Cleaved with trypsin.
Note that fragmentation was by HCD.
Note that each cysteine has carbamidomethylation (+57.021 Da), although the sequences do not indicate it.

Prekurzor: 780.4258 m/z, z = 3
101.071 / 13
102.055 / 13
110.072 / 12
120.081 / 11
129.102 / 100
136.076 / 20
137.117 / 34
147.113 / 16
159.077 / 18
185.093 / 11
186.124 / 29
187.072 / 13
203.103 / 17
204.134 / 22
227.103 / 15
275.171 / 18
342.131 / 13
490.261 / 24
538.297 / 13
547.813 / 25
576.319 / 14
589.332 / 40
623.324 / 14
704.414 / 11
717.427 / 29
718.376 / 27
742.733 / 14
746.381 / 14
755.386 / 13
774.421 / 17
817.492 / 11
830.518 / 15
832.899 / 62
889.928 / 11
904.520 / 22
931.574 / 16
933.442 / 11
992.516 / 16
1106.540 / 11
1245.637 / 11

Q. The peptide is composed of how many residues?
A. Peptide length = 22 residues.

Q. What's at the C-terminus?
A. The residue is lysine (K).

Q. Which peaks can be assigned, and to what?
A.
| m/z | ion |
|---|---|
| 147.11 | y1+ |
| 204.13 | y2+ |
| 275.17 | y3+ |
| 490.26 | y5+ |
| 589.33 | y6+ |
| 717.43 | y7+ |
| 830.52 | y8+ |
| 931.57 | y9+ |
| 547.81 | y10++ |
| 718.38 | y13++ |
| 992.52 | y18++ |
| 742.73 | y21+++ |
| 576.32 | b6+ |
| 704.41 | b7+ |
| 817.49 | b8+ |
| 904.52 | b9+ |
| 1245.64 | b12+ |
| 623.32 | b12++ |
| 755.39 | b14++ |
| 129.10 | y1-H2O+ |
| 186.12 | y2-H2O+ |
| 746.38 | b14-H2O++ |
| 774.42 | p-H2O+++ |
| 185.09 | int. SP |
| 227.10 | int. PE |
| 342.13 | int. PED |
| 101.07 | Q immonium |
| 102.06 | E immonium |
| 136.08 | Y immonium |

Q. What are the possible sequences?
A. LGGKGYKLSPEDYTLKVSQAGK, probability 0.99